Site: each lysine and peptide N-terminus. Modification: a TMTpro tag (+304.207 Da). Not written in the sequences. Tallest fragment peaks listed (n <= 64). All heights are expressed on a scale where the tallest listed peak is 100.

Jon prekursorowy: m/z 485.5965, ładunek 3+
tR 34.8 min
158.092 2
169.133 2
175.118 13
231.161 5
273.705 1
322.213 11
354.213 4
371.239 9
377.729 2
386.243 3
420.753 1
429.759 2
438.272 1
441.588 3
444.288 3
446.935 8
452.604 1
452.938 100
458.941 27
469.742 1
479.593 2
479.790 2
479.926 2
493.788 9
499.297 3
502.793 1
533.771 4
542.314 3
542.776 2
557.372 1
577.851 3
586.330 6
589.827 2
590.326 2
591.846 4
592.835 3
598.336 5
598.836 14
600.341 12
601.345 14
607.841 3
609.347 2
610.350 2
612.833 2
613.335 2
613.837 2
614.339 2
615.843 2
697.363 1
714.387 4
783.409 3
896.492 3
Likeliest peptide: RIS(+79.97)QSQPVR
How sure: 99%
Lower-ranked matches: n/a
Formula: C52[13C]7H105N18[15N]2O20P
Calculated mass: 1453.7727 Da
Precursor mass error: -3.5 ppm
Matched intensity: 61%
Order taken from the database: I2-S3, P7-V8
Fragment annotation: y1-NH3 (158.092), y1 (175.118), b1 2+ (231.161), b3-H3PO4 2+ (322.213), y3-NH3 (354.213), y3 (371.239), b4-H3PO4 2+ (386.243), b5-H3PO4 2+ (429.759), prec-H3PO4 3+ (452.938), b5-H2O 2+ (469.742), prec-H2O 3+ (479.593), prec-NH3 3+ (479.926), b6-H3PO4 2+ (493.788), y4 (499.297), b6-H2O 2+ (533.771), b7-H3PO4 2+ (542.314), b6 2+ (542.776), b2-NH3 (557.372), y5 (586.330), b8-H3PO4 2+ (591.846), y6-NH3 (697.363), y6 (714.387), y7-H3PO4 (783.409), y8-H3PO4 (896.492)

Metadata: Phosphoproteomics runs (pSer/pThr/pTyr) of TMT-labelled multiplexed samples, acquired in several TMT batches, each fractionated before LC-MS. Recorded for this sample: fraction: 1. Protein digestion was performed with trypsin. The data were collected using HCD fragmentation.